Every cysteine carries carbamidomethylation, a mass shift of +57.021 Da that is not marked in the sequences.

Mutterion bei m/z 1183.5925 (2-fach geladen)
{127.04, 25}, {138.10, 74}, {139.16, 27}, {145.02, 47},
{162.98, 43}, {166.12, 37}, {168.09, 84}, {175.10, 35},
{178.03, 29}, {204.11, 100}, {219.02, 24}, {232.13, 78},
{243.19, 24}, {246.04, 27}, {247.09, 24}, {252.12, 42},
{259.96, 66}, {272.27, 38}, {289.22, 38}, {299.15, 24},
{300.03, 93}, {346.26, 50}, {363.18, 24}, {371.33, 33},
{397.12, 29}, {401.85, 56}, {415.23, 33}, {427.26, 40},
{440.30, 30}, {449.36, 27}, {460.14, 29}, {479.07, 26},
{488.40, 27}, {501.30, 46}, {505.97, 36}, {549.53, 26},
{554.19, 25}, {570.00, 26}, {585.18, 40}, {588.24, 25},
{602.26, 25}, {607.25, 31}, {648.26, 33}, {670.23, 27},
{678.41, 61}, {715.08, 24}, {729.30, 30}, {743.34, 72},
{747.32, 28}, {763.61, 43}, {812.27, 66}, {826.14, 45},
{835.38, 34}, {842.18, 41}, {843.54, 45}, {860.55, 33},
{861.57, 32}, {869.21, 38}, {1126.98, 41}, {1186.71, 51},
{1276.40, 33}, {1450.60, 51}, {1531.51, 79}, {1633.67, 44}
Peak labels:
175.10,y1+
246.04,y2+
607.25,y5+
678.41,y6+
1276.40,y12+
346.26,b3+
505.97,b4+
747.32,b6+
488.40,b4-H2O+
729.30,b6-H2O+
219.02,a2+
Candidate peptides:
  VM[+15.9949]VCQLEITPATSLEALTM[+15.9949]AR, probability 0.90
Mods: oxidation on M2 and oxidation on M19; Chemical formula: C99H172N26O34S3; Explained intensity: 15%; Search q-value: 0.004; Order not fixed by the main ion series: V1-V3, Q5-L6, E7-T9, P10-E15, L17-M19

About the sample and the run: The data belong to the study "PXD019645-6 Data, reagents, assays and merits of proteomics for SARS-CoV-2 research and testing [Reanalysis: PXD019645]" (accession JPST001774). Cleavage enzyme: trypsin. These spectra were measured on Orbitrap Fusion Lumos. Fragments were measured at unit resolution, so match them within 0.5 m/z.